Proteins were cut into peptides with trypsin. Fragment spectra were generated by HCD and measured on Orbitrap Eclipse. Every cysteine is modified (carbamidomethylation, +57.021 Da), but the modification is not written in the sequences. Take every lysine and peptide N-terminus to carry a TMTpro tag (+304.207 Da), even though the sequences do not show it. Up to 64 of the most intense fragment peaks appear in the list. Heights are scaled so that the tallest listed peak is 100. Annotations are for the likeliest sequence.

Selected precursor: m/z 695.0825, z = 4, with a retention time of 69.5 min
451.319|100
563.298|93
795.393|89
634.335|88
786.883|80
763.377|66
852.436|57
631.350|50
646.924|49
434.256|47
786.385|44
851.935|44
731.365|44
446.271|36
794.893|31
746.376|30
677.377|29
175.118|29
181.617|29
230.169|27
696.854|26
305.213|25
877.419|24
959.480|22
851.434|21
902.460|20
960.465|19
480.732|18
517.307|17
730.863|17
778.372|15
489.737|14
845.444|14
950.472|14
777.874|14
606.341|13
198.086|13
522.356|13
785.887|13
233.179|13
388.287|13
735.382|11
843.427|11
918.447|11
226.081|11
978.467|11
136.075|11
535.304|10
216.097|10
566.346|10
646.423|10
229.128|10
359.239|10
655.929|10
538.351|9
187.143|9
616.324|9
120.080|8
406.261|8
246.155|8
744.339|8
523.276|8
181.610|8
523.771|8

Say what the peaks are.
175.118 (y1); 246.155 (y2); 359.239 (y3); 446.271 (y4); 517.307 (y5); 631.350 (y6); 746.376 (y7); 845.444 (y8); 960.465 (y9); 434.256 (b1); 563.298 (b2); 634.335 (b3); 763.377 (b4); 877.419 (b5); 978.467 (b6); 229.128 (y2-NH3); 730.863 (y13-H3PO4++); 794.893 (y14-H3PO4++); 851.434 (y15-H3PO4++); 616.324 (b3-H2O); 406.261 (a1); 535.304 (a2); 606.341 (a3); 735.382 (a4); 950.472 (a6); 198.086 (int. NT-H2O); 216.097 (int. NT); 120.080 (imm. F); 305.213 (cleaved tag)

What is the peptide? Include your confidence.
EEAENTLQS(ph)FRQDVDNASLAR
Confidence: 0.99